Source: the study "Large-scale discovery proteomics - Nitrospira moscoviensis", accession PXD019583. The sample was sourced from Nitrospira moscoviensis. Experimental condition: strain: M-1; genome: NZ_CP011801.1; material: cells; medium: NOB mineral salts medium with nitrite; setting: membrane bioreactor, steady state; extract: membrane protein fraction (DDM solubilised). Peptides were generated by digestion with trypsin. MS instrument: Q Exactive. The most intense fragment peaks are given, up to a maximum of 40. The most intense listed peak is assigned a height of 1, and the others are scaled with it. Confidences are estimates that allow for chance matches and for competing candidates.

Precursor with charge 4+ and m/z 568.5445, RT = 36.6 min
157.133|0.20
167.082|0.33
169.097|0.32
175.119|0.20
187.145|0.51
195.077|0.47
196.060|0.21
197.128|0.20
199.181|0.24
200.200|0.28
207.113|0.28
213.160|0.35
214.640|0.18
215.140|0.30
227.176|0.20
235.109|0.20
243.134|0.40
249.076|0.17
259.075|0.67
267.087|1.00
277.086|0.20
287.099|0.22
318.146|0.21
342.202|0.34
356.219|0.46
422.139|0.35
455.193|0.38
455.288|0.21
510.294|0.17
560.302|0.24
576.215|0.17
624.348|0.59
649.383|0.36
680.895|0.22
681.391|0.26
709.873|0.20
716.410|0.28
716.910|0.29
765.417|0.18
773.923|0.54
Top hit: EM[Oxidation]YATIDALIDRVDAQFRK
Assignment confidence: 0.90
Elemental formula: C99H159N27O32S
Mass error: +5.4 ppm
Share of listed intensity explained: 35%
Bonds covered: 7 of 18
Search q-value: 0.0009
Source protein: Ribosome hibernation promoting factor (NITMOv2_1239, A0A0K2GAN6)
Location: 69-87
Residues the ladder does not order: E1-M2, Y3-I6, I10-D11, R12-D14, A15-K19
Fragment annotation:
- 259.075: b2-H2O
- 277.086: b2
- 342.202: LID internal
- 422.139: b3-H2O
- 510.294: y8++
- 624.348: y10++
- 649.383: y5
- 680.895: y11++
- 681.391: y11++ 13C
- 716.410: y12++
- 716.910: y12++ 13C
- 765.417: y13-NH3++
- 773.923: y13++